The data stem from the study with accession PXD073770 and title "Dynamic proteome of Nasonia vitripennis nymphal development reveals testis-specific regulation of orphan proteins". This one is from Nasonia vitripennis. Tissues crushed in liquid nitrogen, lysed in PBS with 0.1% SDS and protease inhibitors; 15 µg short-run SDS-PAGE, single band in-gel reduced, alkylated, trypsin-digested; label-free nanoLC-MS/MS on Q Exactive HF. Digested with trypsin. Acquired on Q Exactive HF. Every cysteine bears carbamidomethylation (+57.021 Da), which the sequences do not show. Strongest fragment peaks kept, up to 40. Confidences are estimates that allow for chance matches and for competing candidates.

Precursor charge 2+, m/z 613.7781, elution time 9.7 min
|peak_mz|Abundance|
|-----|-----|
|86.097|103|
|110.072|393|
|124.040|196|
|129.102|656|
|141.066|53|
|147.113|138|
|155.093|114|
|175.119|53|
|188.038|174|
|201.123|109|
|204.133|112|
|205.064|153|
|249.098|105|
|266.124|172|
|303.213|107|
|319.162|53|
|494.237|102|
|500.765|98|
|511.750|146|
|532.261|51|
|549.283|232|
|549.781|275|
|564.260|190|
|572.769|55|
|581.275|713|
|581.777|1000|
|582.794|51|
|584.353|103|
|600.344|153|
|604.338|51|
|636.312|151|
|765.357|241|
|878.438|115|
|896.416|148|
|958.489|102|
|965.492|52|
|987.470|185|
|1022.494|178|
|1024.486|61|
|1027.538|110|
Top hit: GM(+15.99)GSIEAM(+15.99)DRK
Match confidence: 99%
Alternative assignments: none found
PTMs: oxidation on M2 and oxidation on M8 | Formula: C47H83N15O19S2 | Calculated mass: 1225.5431 Da | Cleavages seen: 6 of 10 | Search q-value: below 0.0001 | Measured neutral mass: 1225.542 Da | Residues the ladder does not order: G1-M2, G3-S4, A7-D9
Explained peaks:
86.10: imm L/I
129.10: y1-H2O+
141.07: b2-CH4SO+
147.11: y1+
205.06: b2+
303.21: y2+
511.75: y9++
581.78: p-CH4SO++
636.31: y5+
765.36: y6+
878.44: y7+
958.49: y9-CH4SO+
1022.49: y9+